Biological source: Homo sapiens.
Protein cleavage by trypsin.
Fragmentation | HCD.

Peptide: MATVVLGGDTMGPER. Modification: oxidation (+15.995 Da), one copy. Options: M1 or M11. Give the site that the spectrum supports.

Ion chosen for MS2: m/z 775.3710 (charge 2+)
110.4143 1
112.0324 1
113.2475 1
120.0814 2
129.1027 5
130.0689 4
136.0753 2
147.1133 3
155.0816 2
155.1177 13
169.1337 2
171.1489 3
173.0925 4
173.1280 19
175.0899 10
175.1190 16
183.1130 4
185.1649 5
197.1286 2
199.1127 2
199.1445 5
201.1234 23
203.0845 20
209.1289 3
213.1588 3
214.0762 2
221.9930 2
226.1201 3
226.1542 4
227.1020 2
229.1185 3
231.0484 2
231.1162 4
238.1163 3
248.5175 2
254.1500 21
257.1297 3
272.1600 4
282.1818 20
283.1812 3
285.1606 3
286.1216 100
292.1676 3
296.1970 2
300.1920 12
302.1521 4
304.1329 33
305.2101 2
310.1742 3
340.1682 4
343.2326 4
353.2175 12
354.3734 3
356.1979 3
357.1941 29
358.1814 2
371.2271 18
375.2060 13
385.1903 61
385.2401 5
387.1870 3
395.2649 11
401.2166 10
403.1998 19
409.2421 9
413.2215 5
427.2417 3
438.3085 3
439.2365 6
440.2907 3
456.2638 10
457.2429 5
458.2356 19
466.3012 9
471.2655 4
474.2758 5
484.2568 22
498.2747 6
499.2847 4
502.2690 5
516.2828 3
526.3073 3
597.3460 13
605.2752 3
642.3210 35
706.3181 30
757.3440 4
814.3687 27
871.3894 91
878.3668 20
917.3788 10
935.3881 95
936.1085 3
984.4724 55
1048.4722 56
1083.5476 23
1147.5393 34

ion(s): y9 at 935.3881, y10 at 1048.4722 and y11 at 1147.5393 | fits: M11 | does not fit: M1. The residue carrying it is M11: MATVVLGGDTM[Oxidation]GPER.

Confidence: 99%
Annotated peaks:
| m/z | ion |
|---|---|
| 175.1190 | y1 |
| 401.2166 | y3 |
| 458.2356 | y4 |
| 605.2752 | y5 |
| 706.3181 | y6 |
| 878.3668 | y8 |
| 935.3881 | y9 |
| 1048.4722 | y10 |
| 1147.5393 | y11 |
| 203.0845 | b2 |
| 304.1329 | b3 |
| 403.1998 | b4 |
| 502.2690 | b5 |
| 642.3210 | y6-64 |
| 757.3440 | y7-64 |
| 814.3687 | y8-64 |
| 871.3894 | y9-64 |
| 917.3788 | y9-18 |
| 984.4724 | y10-64 |
| 1083.5476 | y11-64 |
| 286.1216 | b3-18 |
| 385.1903 | b4-18 |
| 484.2568 | b5-18 |
| 597.3460 | b6-18 |
| 175.0899 | a2 |
| 375.2060 | a4 |
| 474.2758 | a5 |
| 155.0816 | int(GP) |
| 171.1489 | int(VV-28) |
| 173.0925 | int(AT) |
| 173.1280 | int(TV-28) |
| 183.1130 | int(TV-18) |
| 185.1649 | int(VL-28) |
| 199.1445 | int(VV) |
| 201.1234 | int(TV) |
| 213.1588 | int(VL) |
| 227.1020 | int(PE) |
| 254.1500 | int(ATV-18) |
| 272.1600 | int(ATV) |
| 282.1818 | int(TVV-18) |
| 300.1920 | int(TVV) |
| 371.2271 | int(ATVV) |